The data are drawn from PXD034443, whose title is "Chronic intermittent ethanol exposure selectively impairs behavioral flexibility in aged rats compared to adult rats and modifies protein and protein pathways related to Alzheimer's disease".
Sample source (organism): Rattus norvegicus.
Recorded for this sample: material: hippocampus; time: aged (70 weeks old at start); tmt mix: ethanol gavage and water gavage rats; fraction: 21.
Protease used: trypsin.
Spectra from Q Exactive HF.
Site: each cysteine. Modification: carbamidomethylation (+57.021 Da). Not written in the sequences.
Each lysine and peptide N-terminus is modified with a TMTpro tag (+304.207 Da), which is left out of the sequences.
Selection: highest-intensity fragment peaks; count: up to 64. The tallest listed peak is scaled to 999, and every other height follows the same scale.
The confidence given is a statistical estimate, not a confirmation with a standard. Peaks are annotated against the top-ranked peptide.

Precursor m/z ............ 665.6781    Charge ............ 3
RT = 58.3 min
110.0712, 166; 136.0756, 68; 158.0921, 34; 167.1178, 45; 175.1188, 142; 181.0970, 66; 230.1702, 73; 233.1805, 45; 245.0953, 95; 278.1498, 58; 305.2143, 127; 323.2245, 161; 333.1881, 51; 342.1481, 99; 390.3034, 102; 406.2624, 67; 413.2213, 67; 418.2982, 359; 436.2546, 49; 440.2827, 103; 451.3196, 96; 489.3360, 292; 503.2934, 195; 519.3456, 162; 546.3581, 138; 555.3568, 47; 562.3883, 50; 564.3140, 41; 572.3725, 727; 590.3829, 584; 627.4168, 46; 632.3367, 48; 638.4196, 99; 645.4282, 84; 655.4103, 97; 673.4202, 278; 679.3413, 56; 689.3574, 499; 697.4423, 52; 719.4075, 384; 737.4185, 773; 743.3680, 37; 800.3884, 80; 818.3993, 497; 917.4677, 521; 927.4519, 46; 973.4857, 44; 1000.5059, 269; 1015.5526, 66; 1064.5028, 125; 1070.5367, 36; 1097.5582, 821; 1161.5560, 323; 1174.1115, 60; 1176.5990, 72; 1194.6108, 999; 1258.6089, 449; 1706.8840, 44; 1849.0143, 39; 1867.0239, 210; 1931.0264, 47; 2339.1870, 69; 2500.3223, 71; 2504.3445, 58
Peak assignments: y1 +R (175.12) | y3 +AS (333.19) | y5 +GL (503.29) | y6 +E (632.34) | y7 +G (689.36) | y8 +E (818.40) | y9 +V (917.47) | y10 +M(+15.99) (1064.50) | y11 +P (1161.56) | y12 +P (1258.61) | b1 +L (418.30) | b2 +A (489.34) | b3 +T (590.38) | b4 +M(+15.99) (737.42) | y1-NH3 (158.09) | y8-H2O (800.39) | y10-CH4SO (1000.51) | y11-CH4SO (1097.56) | y12-CH4SO (1194.61) | b3-H2O (572.37) | b4-CH4SO (673.42) | b4-H2O (719.41) | a1 (390.30) | a3 (562.39) | internal-M(+15.99)P (245.10) | internal-M(+15.99)PP (342.15) | tag ion (305.21)
First choice: LATM(+15.99)PPM(+15.99)VEGEGLASR
Estimated confidence: 99%
Formula: C78[13C]7H144N20[15N]2O28S2
Calculated mass: 1994.0137 Da
Intensity explained: 76%
Observed mass: 1994.012 Da